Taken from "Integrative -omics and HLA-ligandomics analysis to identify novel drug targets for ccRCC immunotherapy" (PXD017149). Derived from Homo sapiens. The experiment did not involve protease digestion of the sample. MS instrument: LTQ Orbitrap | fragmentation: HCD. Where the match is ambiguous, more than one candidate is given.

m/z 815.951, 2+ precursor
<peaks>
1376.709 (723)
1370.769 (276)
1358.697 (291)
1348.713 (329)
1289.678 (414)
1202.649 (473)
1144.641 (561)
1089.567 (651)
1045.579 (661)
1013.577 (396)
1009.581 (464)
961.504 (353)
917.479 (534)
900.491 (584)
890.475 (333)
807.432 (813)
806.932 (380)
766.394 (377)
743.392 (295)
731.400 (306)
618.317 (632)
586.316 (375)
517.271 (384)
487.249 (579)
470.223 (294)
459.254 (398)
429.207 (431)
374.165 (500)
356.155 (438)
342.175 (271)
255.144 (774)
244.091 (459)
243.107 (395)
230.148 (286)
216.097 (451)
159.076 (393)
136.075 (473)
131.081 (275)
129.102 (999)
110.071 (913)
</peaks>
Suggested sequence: SATNIVKWITKQQN [99%]
PTMs: none
Calculated monoisotopic mass: 1629.8839 Da
Intensity explained: 53%
Organism: Homo sapiens
Measured neutral mass: 1629.887 Da
Residues whose order the peaks leave open: S1-A2, T3-N4, K11-Q12, Q13-N14
Annotation: 517.271 y4 | 618.317 y5 | 731.400 y6 | 917.479 y7 | 1045.579 y8 | 1144.641 y9 | 159.076 b2 | 374.165 b4 | 487.249 b5 | 586.316 b6 | 900.491 b8 | 1013.577 b9 | 1370.769 b12 | 243.107 y2-H2O | 244.091 y2-NH3 | 356.155 b4-H2O | 470.223 b5-NH3 | 131.081 a2 | 459.254 a5 | 807.432 precursor-NH3²⁺ | 216.097 int(TN) | 230.148 int(TK)